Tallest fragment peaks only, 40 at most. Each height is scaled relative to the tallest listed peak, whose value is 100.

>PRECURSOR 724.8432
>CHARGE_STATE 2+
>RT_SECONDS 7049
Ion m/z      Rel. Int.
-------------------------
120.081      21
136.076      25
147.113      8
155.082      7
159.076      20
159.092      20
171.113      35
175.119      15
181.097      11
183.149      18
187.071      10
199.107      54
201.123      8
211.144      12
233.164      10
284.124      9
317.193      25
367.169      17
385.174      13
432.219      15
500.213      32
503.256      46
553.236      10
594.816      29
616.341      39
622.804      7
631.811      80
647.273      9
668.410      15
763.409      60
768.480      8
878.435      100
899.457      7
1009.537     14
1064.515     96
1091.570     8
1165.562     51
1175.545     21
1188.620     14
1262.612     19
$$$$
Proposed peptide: DAPTWDFIADAAR - 0.99
Modified residues: none | Elemental formula: C65H93N17O21 | Error: -0.9 ppm | Cleavages seen: 10 of 12 | Precursor neutral mass: 1447.672 Da
Ions assigned:
ion	m/z
F immonium	120.081
a_2	159.076
W immonium	159.092
internal-PT-CO	171.113
y_1	175.119
internal-PT-H2O	181.097
b_2	187.071
internal-PT	199.107
b_3	284.124
y_3	317.193
b_4	385.174
y_4	432.219
internal-PTWD	500.213
y_5	503.256
b_5-H2O	553.236
y_6	616.341
y_11-H2O++	622.804
y_11++	631.811
y_7	763.409
y_8	878.435
y_9	1064.515
y_10	1165.562
y_11	1262.612

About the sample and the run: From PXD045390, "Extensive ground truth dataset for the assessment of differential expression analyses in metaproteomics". Digestion was done with trypsin. The fragmentation method was HCD, and the measurements were made on Orbitrap Exploris 480.